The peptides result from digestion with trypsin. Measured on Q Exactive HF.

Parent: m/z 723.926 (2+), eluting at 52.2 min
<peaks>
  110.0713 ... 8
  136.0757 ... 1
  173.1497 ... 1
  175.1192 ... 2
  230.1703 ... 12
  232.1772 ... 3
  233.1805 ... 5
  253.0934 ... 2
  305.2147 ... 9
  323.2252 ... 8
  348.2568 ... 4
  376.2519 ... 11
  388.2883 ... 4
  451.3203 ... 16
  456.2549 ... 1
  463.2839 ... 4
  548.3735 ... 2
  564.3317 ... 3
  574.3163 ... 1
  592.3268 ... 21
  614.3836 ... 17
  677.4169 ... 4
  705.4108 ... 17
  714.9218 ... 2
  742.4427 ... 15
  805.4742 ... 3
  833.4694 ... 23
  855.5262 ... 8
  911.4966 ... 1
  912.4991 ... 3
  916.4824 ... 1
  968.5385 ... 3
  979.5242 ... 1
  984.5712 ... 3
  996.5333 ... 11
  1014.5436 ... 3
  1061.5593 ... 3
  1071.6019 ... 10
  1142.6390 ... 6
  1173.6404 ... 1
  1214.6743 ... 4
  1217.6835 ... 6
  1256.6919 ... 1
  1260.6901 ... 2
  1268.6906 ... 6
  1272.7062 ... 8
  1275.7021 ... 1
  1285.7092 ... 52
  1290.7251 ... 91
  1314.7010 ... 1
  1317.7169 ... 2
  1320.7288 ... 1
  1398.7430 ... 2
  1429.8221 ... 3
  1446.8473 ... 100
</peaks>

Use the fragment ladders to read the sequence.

At charge 2+, a precursor m/z of 723.926 gives a neutral mass of 1445.837 Da.

y series | from C-terminus | start H2O + H+ (19.018):
y1 451.3203: +432.3025 = K(+304.21)
y2 614.3836: +163.0633 = Y
y3 742.4427: +128.0591 = Q
y4 855.5262: +113.0835 = L/I
y5 984.5712: +129.0450 = E
y6 1071.6019: +87.0307 = S
From the end of the y ladder to the whole peptide (MH+): 375.24 = A with the terminal +304.21

b series | from N-terminus | start H+ (1.007):
b1 376.2519: +375.2446 = A with the terminal +304.21
b2 463.2839: +87.0320 = S
b3 592.3268: +129.0429 = E
b4 705.4108: +113.0840 = L/I
b5 833.4694: +128.0586 = Q
b6 996.5333: +163.0639 = Y
Final b -> MH+ less water: 432.30 = K(+304.21)

Peptide match [TMTpro]-ASEIQYK[TMTpro]; calc. mass 1445.838 Da. The steps do not tell L from I, so the letters chosen there are not shown by the ladders.

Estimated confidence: almost certain, 99%
Assignments: {"451.3203": "y1 +K[TMTpro]", "614.3836": "y2 +Y", "742.4427": "y3 +Q", "855.5262": "y4 +I", "984.5712": "y5 +E", "1071.6019": "y6 +S", "376.2519": "b1 +[TMTpro]-A", "463.2839": "b2 +S", "592.3268": "b3 +E", "705.4108": "b4 +I", "833.4694": "b5 +Q", "996.5333": "b6 +Y", "574.3163": "b3-H2O", "348.2568": "a1", "564.3317": "a3", "677.4169": "a4", "805.4742": "a5", "968.5385": "a6", "714.9218": "parent-H2O 2+", "1446.8473": "parent", "136.0757": "immonium Y", "305.2147": "cleaved tag"}